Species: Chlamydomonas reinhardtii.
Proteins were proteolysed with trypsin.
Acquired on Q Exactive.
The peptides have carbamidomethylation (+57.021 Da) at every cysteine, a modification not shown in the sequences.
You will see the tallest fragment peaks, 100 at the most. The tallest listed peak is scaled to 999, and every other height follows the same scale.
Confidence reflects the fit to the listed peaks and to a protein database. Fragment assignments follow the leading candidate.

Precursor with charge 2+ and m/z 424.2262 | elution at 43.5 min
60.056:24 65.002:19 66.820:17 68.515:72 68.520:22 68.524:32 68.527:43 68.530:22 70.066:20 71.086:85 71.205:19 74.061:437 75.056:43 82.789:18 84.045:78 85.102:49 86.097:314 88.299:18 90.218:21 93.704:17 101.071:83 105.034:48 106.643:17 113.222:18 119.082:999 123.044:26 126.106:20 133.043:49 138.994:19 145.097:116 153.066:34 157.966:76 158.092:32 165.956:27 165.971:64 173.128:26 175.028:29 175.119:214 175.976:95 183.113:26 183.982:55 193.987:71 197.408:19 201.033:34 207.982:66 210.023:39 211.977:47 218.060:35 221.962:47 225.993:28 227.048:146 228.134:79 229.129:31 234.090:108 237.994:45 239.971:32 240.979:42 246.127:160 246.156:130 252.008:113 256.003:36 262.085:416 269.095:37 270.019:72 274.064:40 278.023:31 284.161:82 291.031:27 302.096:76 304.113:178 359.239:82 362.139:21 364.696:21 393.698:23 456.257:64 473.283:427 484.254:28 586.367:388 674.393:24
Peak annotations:
74.061: a1
86.097: Imm-L/I
133.043: Imm-C(cam)
158.092: y1-NH3
175.119: y1
229.129: y2-NH3
234.090: a2
246.156: y2
262.085: b2
359.239: y3
456.257: y4-NH3
473.283: y4
586.367: y5
Rank 1: TCINIAR, 95%
Chemical formula: C34H62N12O11S
Calculated monoisotopic mass: 846.4382 Da
Share of listed intensity explained: 40%
Bond coverage: 5 of 6
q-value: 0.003
Measured neutral mass: 846.438 Da